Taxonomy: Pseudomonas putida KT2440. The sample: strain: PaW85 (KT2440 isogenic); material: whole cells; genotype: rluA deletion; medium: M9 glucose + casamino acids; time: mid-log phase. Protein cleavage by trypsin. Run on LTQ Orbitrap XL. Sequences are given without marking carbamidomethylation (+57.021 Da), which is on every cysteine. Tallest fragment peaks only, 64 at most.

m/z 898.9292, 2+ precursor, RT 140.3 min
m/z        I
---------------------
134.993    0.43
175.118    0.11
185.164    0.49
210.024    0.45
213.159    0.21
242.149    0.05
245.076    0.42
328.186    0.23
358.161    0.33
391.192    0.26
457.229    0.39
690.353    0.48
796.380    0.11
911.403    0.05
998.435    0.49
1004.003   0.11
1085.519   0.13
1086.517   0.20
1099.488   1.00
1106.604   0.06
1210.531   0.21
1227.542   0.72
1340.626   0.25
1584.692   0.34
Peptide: LVDELQTSDEYLSER (confident, 99%)
Molecular formula: C76H121N19O31; Theoretical neutral mass: 1795.8476 Da; Bond coverage: 10 of 14; Protein: Inner membrane peptidase (sohB, Q88G04); Organism: Pseudomonas putida
Annotation: 175.118 y1+, 185.164 a2+, 213.159 b2+, 242.149 int. LQ, 245.076 int. DE, 328.186 b3+, 358.161 int. DEL, 391.192 y3+, 457.229 b4+, 796.380 y6+, 911.403 y7+, 998.435 y8+, 1099.488 y9+, 1227.542 y10+, 1340.626 y11+, 1584.692 y13+